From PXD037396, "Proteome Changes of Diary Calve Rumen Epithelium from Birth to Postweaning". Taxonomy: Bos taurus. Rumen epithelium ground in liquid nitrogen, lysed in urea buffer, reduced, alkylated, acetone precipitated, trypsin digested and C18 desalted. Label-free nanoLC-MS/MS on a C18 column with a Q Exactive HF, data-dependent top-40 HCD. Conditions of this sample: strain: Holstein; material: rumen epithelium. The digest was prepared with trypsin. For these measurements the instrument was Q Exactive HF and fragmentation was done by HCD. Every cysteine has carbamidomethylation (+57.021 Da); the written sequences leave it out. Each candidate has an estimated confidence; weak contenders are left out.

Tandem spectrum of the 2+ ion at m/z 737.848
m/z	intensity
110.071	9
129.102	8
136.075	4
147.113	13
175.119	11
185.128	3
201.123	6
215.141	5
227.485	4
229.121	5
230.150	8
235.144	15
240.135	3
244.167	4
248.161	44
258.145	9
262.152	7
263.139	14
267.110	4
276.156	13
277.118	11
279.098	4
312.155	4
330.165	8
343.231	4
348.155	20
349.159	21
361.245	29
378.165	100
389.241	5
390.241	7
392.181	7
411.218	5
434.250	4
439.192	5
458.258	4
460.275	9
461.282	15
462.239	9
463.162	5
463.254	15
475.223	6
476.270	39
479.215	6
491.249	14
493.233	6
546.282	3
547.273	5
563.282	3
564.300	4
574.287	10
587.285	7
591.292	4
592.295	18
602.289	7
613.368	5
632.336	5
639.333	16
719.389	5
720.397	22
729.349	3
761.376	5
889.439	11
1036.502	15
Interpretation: TAEHFQEAVAESR (prob. 90%)
PTMs: none
Theoretical neutral mass: 1473.6848 Da
Share of listed intensity explained: 11%
From protein: 45 kDa calcium-binding protein (SDF4, Q3ZBZ1)
Position in protein: 124-136
Species: Bos taurus
Fragment annotation:
Imm-H: 110.071
y1: 175.119
y2: 262.152
b4: 439.192
y10++: 587.285
y6: 632.336
y7: 761.376
y8: 889.439
y9: 1036.502